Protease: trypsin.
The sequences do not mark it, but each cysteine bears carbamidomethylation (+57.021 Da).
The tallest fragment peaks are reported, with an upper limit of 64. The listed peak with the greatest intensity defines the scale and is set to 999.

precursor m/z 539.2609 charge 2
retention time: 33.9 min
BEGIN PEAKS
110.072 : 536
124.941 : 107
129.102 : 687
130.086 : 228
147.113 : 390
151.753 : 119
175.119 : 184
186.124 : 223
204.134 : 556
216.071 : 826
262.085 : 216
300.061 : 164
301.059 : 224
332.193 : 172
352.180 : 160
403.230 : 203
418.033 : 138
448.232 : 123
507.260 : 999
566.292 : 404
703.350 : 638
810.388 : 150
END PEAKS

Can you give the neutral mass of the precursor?
1076.507 Da [(m/z − 1.00728) × 2].

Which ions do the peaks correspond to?
147.11 y1 +K
204.13 y2 +G
332.19 y3 +Q
403.23 y4 +A
566.29 y5 +Y
703.35 y6 +H
352.18 y6^2
262.09 b3 +GGM[Oxidation]
129.10 y1-H2O
130.09 y1-NH3
186.12 y2-H2O
448.23 b5-CH4SO
810.39 b8-CH4SO
507.26 precursor-CH4SO^2
110.07 immonium H

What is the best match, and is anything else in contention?
GGM[Oxidation]LHYAQGK 0.99

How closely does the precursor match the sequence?
From the calculated m/z, 539.2609, an error of -0.1 ppm follows.

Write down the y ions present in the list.
y1, y2, y3, y4, y5 and y6.

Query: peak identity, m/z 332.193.
m/z 332.193 is identified as y3, representing the last 3 residues (QGK), charge 1+.

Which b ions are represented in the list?
b3.